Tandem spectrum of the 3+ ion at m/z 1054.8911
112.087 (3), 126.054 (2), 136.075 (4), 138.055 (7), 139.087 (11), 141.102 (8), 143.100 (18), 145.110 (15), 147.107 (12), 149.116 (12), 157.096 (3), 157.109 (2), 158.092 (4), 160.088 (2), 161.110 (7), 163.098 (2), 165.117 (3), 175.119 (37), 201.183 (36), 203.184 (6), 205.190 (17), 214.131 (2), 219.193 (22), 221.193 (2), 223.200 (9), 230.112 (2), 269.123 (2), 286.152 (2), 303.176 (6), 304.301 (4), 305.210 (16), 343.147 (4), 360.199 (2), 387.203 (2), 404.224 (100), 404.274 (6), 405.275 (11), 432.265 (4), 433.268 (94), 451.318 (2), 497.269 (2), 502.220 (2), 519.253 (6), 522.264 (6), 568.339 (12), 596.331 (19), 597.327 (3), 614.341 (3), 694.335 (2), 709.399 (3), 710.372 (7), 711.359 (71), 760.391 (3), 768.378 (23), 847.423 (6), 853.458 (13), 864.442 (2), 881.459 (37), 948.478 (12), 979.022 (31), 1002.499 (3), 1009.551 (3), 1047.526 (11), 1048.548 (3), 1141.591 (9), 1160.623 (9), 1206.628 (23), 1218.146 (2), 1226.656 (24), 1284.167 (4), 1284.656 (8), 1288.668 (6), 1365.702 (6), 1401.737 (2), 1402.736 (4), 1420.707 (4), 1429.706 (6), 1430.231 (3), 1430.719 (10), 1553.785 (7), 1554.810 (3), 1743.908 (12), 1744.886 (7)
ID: (+304.21)-QYN(+0.98)GIPLDGRPMNIQLVTSQIDTQR
Match probability: 99%
Next best: none close
Calculated mass: 3161.6446 Da
Error: +2.2 ppm
Matched intensity: 69%
Bond coverage: 17 of 24
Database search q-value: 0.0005
Protein: Aly/REF export factor (A0A3Q1FC82)
Location: 175-199
Taxon: Acanthochromis polyacanthus
Fragment matches:
404.224,y(3)
433.268,b(1)
711.359,b(3)
881.459,b(5)
175.119,y(1)
979.022,y(17)^2
1226.656,y(22)^2
1206.628,b(8)
768.378,b(4)
596.331,b(2)
305.210,intact tag
568.339,a(2)
948.478,y(8)
1743.908,y(15)
1047.526,y(9)
405.275,a(1)
1430.719,b(23)^2
1160.623,y(10)
1141.591,y(20)^2
1744.886,b(13)-NH3
710.372,b(10)^2
303.176,y(2)
519.253,y(4)
847.423,y(7)
1288.668,y(11)
1365.702,y(24)^2
158.092,y(1)-NH3
136.075,immonium Y
1284.167,y(23)^2
1402.736,b(10)-NH3
760.391,y(6)
112.087,immonium R-NH3
286.152,y(2)-NH3
387.203,y(3)-NH3
230.112,int TQ
1401.737,b(10)-H2O
1218.146,y(22)-NH3^2
502.220,y(4)-NH3
694.335,b(3)-NH3
864.442,b(5)-NH3
214.131,int GR
157.109,y(1)-H2O

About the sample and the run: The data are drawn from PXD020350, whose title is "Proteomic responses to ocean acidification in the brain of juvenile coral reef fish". Sample source (organism): Acanthochromis polyacanthus. Experimental condition: material: whole brain; time: juvenile, 5 weeks old; extract: protein, tryptic peptides, SCX fractionated; mixed channels: control and elevated CO2 (short-term, long-term, inter-generational) for sensitive and tolerant parental phenotypes. Proteins were subjected to digestion with trypsin. The mass spectrometer was Q Exactive HF.